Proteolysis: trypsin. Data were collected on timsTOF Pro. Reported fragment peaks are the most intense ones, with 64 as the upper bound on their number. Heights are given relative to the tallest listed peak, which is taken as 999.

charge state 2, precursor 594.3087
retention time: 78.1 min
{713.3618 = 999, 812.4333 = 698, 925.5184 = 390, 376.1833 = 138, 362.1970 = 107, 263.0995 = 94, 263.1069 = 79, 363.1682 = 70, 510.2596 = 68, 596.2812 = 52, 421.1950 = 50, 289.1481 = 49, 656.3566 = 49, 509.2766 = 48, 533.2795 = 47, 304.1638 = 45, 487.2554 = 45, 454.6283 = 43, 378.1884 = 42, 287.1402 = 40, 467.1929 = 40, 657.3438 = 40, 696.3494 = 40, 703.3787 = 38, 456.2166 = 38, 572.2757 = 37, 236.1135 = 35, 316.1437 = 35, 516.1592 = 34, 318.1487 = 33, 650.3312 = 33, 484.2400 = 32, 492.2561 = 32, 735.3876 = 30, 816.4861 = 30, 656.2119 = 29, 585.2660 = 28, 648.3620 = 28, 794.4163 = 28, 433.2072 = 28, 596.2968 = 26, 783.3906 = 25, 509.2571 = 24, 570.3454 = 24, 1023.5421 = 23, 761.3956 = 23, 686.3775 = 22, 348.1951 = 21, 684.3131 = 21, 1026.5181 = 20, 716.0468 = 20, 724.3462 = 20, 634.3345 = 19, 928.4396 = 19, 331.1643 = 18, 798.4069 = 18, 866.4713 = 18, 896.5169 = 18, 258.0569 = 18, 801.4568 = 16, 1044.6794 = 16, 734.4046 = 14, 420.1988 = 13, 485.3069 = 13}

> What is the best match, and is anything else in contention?
FDIVGFFSQK 0.99

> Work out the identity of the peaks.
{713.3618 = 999 [y6+], 812.4333 = 698 [y7+], 925.5184 = 390 [y8+], 376.1833 = 138 [b3+], 362.1970 = 107 [y3+], 263.0995 = 94 [b2+], 263.1069 = 79 [none], 363.1682 = 70 [int FSQ], 510.2596 = 68 [none], 596.2812 = 52 [none], 421.1950 = 50 [none], 289.1481 = 49 [none], 656.3566 = 49 [none], 509.2766 = 48 [y4+], 533.2795 = 47 [none], 304.1638 = 45 [int VGF], 487.2554 = 45 [none], 454.6283 = 43 [none], 378.1884 = 42 [none], 287.1402 = 40 [none], 467.1929 = 40 [none], 657.3438 = 40 [none], 696.3494 = 40 [none], 703.3787 = 38 [none], 456.2166 = 38 [none], 572.2757 = 37 [none], 236.1135 = 35 [none], 316.1437 = 35 [none], 516.1592 = 34 [none], 318.1487 = 33 [none], 650.3312 = 33 [none], 484.2400 = 32 [none], 492.2561 = 32 [none], 735.3876 = 30 [none], 816.4861 = 30 [none], 656.2119 = 29 [none], 585.2660 = 28 [none], 648.3620 = 28 [none], 794.4163 = 28 [y7-H2O+], 433.2072 = 28 [none], 596.2968 = 26 [none], 783.3906 = 25 [none], 509.2571 = 24 [none], 570.3454 = 24 [none], 1023.5421 = 23 [none], 761.3956 = 23 [none], 686.3775 = 22 [none], 348.1951 = 21 [a3+], 684.3131 = 21 [none], 1026.5181 = 20 [none], 716.0468 = 20 [none], 724.3462 = 20 [none], 634.3345 = 19 [none], 928.4396 = 19 [none], 331.1643 = 18 [none], 798.4069 = 18 [none], 866.4713 = 18 [none], 896.5169 = 18 [none], 258.0569 = 18 [none], 801.4568 = 16 [none], 1044.6794 = 16 [none], 734.4046 = 14 [none], 420.1988 = 13 [none], 485.3069 = 13 [none]}

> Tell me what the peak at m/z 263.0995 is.
m/z 263.0995 is assigned as b2+, that is, the first 2 residues (FD), charge 1+.

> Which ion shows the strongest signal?
The peak at m/z 713.3618 is y6+: the last 6 residues (GFFSQK), charge 1+.